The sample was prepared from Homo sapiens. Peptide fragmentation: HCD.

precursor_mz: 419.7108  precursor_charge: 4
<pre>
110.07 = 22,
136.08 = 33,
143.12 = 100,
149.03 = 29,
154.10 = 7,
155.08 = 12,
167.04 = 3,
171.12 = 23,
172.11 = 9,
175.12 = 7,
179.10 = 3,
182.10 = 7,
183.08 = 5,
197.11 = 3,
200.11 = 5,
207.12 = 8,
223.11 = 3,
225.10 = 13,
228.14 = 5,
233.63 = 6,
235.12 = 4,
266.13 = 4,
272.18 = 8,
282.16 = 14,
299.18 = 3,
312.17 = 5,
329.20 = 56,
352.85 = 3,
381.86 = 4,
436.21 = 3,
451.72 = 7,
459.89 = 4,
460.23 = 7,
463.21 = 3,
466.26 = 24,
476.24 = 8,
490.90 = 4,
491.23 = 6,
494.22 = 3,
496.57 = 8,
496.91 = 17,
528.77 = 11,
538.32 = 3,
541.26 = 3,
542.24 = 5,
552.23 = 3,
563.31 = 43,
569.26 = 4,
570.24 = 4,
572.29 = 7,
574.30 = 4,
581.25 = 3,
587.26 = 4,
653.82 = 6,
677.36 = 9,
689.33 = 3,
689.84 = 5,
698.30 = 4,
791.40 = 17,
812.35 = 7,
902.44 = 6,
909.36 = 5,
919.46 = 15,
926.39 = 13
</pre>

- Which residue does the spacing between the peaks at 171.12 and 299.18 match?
  The difference is 128.06, which corresponds to glutamine (Q), residue mass 128.06.

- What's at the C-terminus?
  Arginine, i.e. R.

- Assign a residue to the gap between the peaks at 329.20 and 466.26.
  The interval measures 137.06 and matches histidine (H), residue mass 137.06.

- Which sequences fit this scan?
  AVQAYSHQNNPHGPR 99%

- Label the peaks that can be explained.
  175.12,y1
272.18,y2
329.20,y3
466.26,y4
233.63,y4++
563.31,y5
282.16,y5++
677.36,y6
791.40,y7
919.46,y8
460.23,y8++
528.77,y9++
352.85,y9+++
381.86,y10+++
653.82,y11++
436.21,y11+++
689.33,y12++
459.89,y12+++
171.12,b2
299.18,b3
312.17,y3-NH3
902.44,y8-NH3
451.72,y8-NH3++
143.12,a2
155.08,GP internal
172.11,QA-CO internal
197.11,SH-CO internal
200.11,QA internal
225.10,SH internal
228.14,VQ internal
235.12,PH internal
266.13,HQ internal
494.22,HQNN internal
110.07,immonium H
136.08,immonium Y
689.84,y12++ M+1